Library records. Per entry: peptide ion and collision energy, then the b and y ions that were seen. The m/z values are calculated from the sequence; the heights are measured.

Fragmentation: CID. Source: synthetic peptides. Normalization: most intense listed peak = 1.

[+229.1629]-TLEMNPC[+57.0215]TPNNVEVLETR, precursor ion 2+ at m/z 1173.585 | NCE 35
331.218 (0.020)[b1]  405.209 (0.020)[y3]  444.302 (0.110)[b2]  518.293 (0.050)[y4]  537.283 (0.010)[y9^2]
573.345 (0.480)[b3]  617.362 (0.140)[y5]  636.333 (0.010)[y11^2]  704.385 (0.300)[b4]  746.404 (0.090)[y6]
764.875 (0.020)[y13^2]  818.428 (0.920)[b5]  845.473 (0.050)[y7]  915.481 (0.050)[b6]  959.516 (0.050)[y8]
1073.559 (0.040)[y9]  1075.511 (0.140)[b7]  1176.559 (0.070)[b8]  1271.659 (0.150)[y11]  1273.612 (0.010)[b9]
1387.655 (0.030)[b10]  1431.690 (0.080)[y12]  1501.698 (0.030)[b11]  1528.742 (1.000)[y13]  1600.766 (0.060)[b12]
1642.785 (0.220)[y14]  1729.809 (0.070)[b13]  1773.826 (0.180)[y15]  1828.877 (0.050)[b14]  1902.868 (0.070)[y16]
1941.961 (0.030)[b15]

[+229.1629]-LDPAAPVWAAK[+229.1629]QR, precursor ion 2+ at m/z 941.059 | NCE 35
343.254 (0.060)[b1]  458.281 (0.700)[b2]  555.334 (0.010)[b3]  592.859 (0.090)[y8^2]  626.371 (0.090)[b4]
628.377 (0.050)[y9^2]  660.435 (0.040)[y3]  663.896 (0.030)[y10^2]  697.408 (0.130)[b5]  712.422 (1.000)[y11^2]
731.473 (0.070)[y4]  769.936 (0.060)[y12^2]  789.974 (0.360)[b11^2]  794.461 (0.050)[b6]  802.510 (0.060)[y5]
854.003 (0.170)[b12^2]  893.529 (0.070)[b7]  988.589 (0.090)[y6]  1079.609 (0.010)[b8]  1087.657 (0.030)[y7]
1150.646 (0.030)[b9]  1184.710 (0.280)[y8]  1221.683 (0.050)[b10]  1255.747 (0.050)[y9]  1326.784 (0.010)[y10]
1423.837 (0.940)[y11]  1538.864 (0.080)[y12]  1578.941 (0.010)[b11]  1706.999 (0.040)[b12]

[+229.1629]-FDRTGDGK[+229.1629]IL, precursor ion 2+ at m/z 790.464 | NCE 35
377.239 (0.010)[b1]  461.235 (0.020)[b6^2]  492.266 (0.120)[b2]  544.835 (0.260)[y8^2]  602.444 (0.020)[y3]
648.367 (0.040)[b3]  659.465 (1.000)[y4]  668.375 (0.200)[b8^2]  724.917 (0.160)[b9^2]  749.414 (0.020)[b4]
774.492 (0.030)[y5]  806.436 (0.020)[b5]  831.514 (0.030)[y6]  921.463 (0.870)[b6]  932.561 (0.050)[y7]
1088.662 (0.080)[y8]  1203.689 (0.010)[y9]

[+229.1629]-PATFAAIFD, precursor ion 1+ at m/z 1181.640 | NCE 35
398.260 (0.060)[b2]  499.308 (0.090)[b3]  646.376 (0.210)[b4]  717.413 (0.440)[b5]  788.450 (0.980)[b6]
855.425 (0.050)[y8]  901.534 (1.000)[b7]  1048.603 (0.440)[b8]

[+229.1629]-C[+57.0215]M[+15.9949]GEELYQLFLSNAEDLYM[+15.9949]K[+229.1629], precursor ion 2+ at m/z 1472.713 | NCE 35
686.374 (0.143)[y3]  723.300 (0.143)[b4]  788.400 (0.428)[y11^2]  799.459 (0.571)[y4]  852.343 (0.286)[b5]
914.485 (0.143)[y5]  965.427 (0.428)[b6]  1043.528 (0.143)[y6]  1114.565 (0.286)[y7]  1128.490 (0.286)[b7]
1228.608 (0.428)[y8]  1256.549 (0.571)[b8]  1315.640 (1.000)[y9]  1369.633 (0.714)[b9]  1428.724 (0.857)[y10]
1516.701 (0.714)[b10]  1575.793 (0.571)[y11]  1629.785 (0.571)[b11]  1688.877 (0.428)[y12]  1716.818 (0.286)[b12]
1816.935 (0.286)[y13]  1979.999 (0.286)[y14]

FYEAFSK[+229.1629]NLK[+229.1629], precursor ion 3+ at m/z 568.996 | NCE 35
302.205 (0.030)[y3^2]  311.139 (0.090)[b2]  376.276 (1.000)[y1]  440.182 (0.110)[b3]  480.834 (0.210)[y4^2]
489.360 (0.290)[y2]  511.219 (0.120)[b4]  524.350 (0.710)[y5^2]  551.792 (0.610)[b7^2]  597.884 (0.290)[y6^2]
603.403 (0.810)[y3]  608.814 (0.110)[b8^2]  633.403 (0.330)[y7^2]  658.287 (0.150)[b5]  665.356 (0.740)[b9^2]
697.924 (0.420)[y8^2]  745.319 (0.060)[b6]  779.456 (0.030)[y9^2]

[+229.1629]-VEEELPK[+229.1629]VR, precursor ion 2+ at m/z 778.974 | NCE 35
274.187 (0.020)[y2]  329.239 (0.290)[b1]  364.753 (0.020)[y4^2]  421.295 (0.070)[y5^2]  458.281 (0.450)[b2]
485.816 (0.070)[y6^2]  550.337 (0.130)[y7^2]  587.324 (0.510)[b3]  614.859 (0.070)[y8^2]  631.445 (0.030)[y3]
642.384 (0.260)[b7^2]  691.918 (0.390)[b8^2]  716.366 (1.000)[b4]  728.498 (0.780)[y4]  829.450 (0.510)[b5]
841.582 (0.890)[y5]  926.503 (0.030)[b6]  970.625 (0.490)[y6]  1099.667 (0.500)[y7]  1228.710 (0.700)[y8]
1283.761 (0.090)[b7]  1382.830 (0.290)[b8]

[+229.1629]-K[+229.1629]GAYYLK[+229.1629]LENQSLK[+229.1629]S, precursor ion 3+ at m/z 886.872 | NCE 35
463.308 (0.194)[y2]  521.310 (0.056)[b5^2]  576.392 (0.111)[y3]  577.852 (0.083)[b6^2]  587.428 (0.250)[b1]
644.450 (0.056)[b2]  663.424 (0.305)[y4]  715.487 (0.139)[b3]  752.959 (0.250)[y9^2]  756.481 (1.000)[b7^2]
791.482 (0.250)[y5]  809.501 (0.111)[y10^2]  813.023 (0.611)[b8^2]  878.550 (0.139)[b4]  905.525 (0.416)[y6]
934.566 (0.528)[b10^2]  972.564 (0.139)[y12^2]  998.595 (0.500)[b11^2]  1008.083 (0.083)[y13^2]  1034.568 (0.333)[y7]
1036.593 (0.500)[y14^2]  1041.613 (0.305)[b5]  1098.653 (0.389)[b13^2]  1147.652 (0.278)[y8]  1154.697 (0.194)[b6]
1504.910 (0.056)[y9]  1511.955 (0.028)[b7]  1617.994 (0.028)[y10]  1625.039 (0.028)[b8]

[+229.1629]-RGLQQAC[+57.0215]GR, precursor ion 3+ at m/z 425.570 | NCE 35
175.119 (0.179)[y1]  193.639 (0.077)[b1^2]  222.150 (0.103)[b2^2]  232.140 (0.256)[y2]  278.692 (0.154)[b3^2]
296.137 (0.077)[y5^2]  342.721 (0.436)[b4^2]  360.166 (0.051)[y6^2]  386.271 (0.103)[b1]  392.171 (0.897)[y3]
406.751 (1.000)[b5^2]  442.269 (0.385)[b6^2]  443.293 (0.128)[b2]  445.219 (0.051)[y8^2]  463.208 (0.820)[y4]
522.285 (0.692)[b7^2]  550.795 (0.487)[b8^2]  556.377 (0.231)[b3]  591.267 (0.513)[y5]  684.435 (0.077)[b4]
719.325 (0.051)[y6]  832.409 (0.026)[y7]  889.431 (0.026)[y8]

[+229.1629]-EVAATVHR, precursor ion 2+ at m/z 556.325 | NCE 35
175.119 (0.644)[y1]  312.178 (0.356)[y2]  327.688 (0.068)[y6^2]  359.213 (0.712)[b1]  377.222 (0.017)[y7^2]
411.246 (0.068)[y3]  458.281 (0.746)[b2]  469.269 (0.644)[b7^2]  512.294 (0.644)[y4]  529.318 (0.983)[b3]
583.331 (0.220)[y5]  600.355 (0.237)[b4]  654.368 (0.746)[y6]  701.403 (0.729)[b5]  753.437 (0.712)[y7]
800.472 (0.949)[b6]  937.530 (1.000)[b7]

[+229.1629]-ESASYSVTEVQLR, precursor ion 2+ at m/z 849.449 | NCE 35
288.203 (0.060)[y2]  359.213 (0.380)[b1]  416.262 (0.090)[y3]  446.245 (0.440)[b2]  515.330 (0.970)[y4]
517.282 (0.330)[b3]  547.796 (0.020)[y9^2]  591.312 (0.010)[y10^2]  604.314 (0.570)[b4]  626.830 (0.030)[y11^2]
644.373 (0.230)[y5]  670.346 (0.030)[y12^2]  745.420 (0.460)[y6]  767.377 (0.620)[b5]  844.489 (0.020)[y7]
854.409 (0.350)[b6]  931.521 (0.900)[y8]  953.478 (0.660)[b7]  1054.525 (0.350)[b8]  1094.584 (0.430)[y9]
1181.616 (0.830)[y10]  1183.568 (1.000)[b9]  1252.653 (0.390)[y11]  1282.636 (0.440)[b10]  1339.685 (0.750)[y12]
1410.695 (0.300)[b11]  1523.779 (0.250)[b12]

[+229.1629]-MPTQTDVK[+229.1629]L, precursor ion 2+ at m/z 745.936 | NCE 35
361.211 (0.590)[b1]  458.263 (0.030)[b2]  489.360 (0.190)[y2]  559.311 (0.030)[b3]  565.835 (0.040)[y8^2]
588.428 (0.760)[y3]  680.389 (0.240)[b8^2]  687.370 (0.070)[b4]  703.455 (0.090)[y4]  788.417 (0.040)[b5]
804.503 (0.160)[y5]  903.444 (0.680)[b6]  932.561 (0.070)[y6]  1002.513 (0.090)[b7]  1033.609 (0.050)[y7]
1130.662 (1.000)[y8]

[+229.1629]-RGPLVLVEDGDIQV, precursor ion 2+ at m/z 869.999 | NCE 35
386.271 (0.020)[b1]  482.829 (0.040)[b7^2]  547.350 (0.040)[b8^2]  604.864 (0.630)[b9^2]  633.374 (0.020)[b10^2]
653.430 (0.030)[b4]  690.888 (1.000)[b11^2]  747.430 (0.170)[b12^2]  752.498 (0.090)[b5]  775.347 (0.010)[y7]
811.459 (0.490)[b13^2]  964.651 (0.070)[b7]  987.499 (0.010)[y9]  1093.693 (0.040)[b8]  1208.720 (0.060)[b9]
1380.768 (0.050)[b11]  1493.853 (0.050)[b12]